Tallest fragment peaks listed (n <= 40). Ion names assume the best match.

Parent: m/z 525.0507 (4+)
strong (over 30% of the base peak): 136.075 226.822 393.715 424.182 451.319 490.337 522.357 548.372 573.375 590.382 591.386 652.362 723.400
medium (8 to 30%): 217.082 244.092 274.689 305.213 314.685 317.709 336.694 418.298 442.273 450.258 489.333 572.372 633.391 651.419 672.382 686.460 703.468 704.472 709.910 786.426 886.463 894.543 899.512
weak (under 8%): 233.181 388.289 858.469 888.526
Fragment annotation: 451.32 y(1) +K(tmtpro) | 548.37 y(2) +P | 274.69 y(2)²⁺ | 442.27 b(1) +(tmtpro)-H | 672.38 b(3) +MV | 336.69 b(3)²⁺ | 786.43 b(4) +N | 393.72 b(4)²⁺ | 899.51 b(5) +L | 450.26 b(5)²⁺ | 424.18 int(PPND) | 305.21 tag ion
Hits: {"(tmtpro)-HMVNLPPNDLNPK(tmtpro)": "99%"}
Modifications: a TMTpro tag on the N-terminus and a TMTpro tag on K13
Calculated monoisotopic mass: 2096.1698 Da
Bond coverage: 6 of 12
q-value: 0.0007
Source protein: Aminopeptidase (B9G79_06505, A0A1Z3N6X9)
Precursor neutral mass: 2096.174 Da
Residues the ladder does not order: M2-V3, P6-N11

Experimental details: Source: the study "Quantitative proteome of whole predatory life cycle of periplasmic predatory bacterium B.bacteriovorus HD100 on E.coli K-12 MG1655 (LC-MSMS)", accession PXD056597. Species sampled: Bdellovibrio bacteriovorus HD100. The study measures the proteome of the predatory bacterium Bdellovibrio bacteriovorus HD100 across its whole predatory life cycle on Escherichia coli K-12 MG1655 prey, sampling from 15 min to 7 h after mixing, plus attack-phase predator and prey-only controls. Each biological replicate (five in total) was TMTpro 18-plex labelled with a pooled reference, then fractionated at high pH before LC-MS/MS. Conditions of this sample: strain: HD100 and K-12 MG1655; material: cell pellet; genotype: wild type; medium: Ca/HEPES buffer. Protein digestion was performed with trypsin. Measured on Orbitrap Fusion Lumos.